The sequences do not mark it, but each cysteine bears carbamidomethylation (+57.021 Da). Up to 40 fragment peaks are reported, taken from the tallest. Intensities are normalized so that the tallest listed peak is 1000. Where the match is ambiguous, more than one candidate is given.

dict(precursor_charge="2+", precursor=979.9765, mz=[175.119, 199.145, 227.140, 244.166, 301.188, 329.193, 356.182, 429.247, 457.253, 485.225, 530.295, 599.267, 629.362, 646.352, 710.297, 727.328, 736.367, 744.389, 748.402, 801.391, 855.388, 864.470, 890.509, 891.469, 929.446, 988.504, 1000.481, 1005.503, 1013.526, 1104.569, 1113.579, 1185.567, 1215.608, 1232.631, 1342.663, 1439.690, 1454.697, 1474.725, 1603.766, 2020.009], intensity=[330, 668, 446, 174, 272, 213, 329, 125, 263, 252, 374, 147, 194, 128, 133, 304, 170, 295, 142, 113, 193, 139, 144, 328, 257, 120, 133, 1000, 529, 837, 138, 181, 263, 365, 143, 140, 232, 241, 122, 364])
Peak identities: 244.166 y2 +PK; 301.188 y3 +G; 429.247 y4 +Q; 530.295 y5 +T; 629.362 y6 +V; 744.389 y7 +D; 1005.503 y9 +NF; 1104.569 y10 +V; 1232.631 y11 +Q; 1474.725 y13 +NQ; 1603.766 y14 +E; 227.140 b2 +[Delta:H(2)C(2)]-SL; 356.182 b3 +E; 485.225 b4 +E; 599.267 b5 +N; 727.328 b6 +Q; 855.388 b7 +Q; 1215.608 y11-17; 710.297 b6-17; 199.145 a2
Candidate: [Delta:H(2)C(2)]-SLEENQQVNFDVTQGPK - 80%; something unlisted - 20%
Observed mass: 1957.938 Da

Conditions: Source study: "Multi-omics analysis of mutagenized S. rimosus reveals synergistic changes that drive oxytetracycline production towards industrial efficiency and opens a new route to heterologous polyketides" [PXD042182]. organism=Streptomyces rimosus subsp. rimosus. Sample conditions: material: cells. The protease used was trypsin. Acquisition instrument: Q Exactive HF. Charge deconvolution was applied to those fragments whose charge was readable.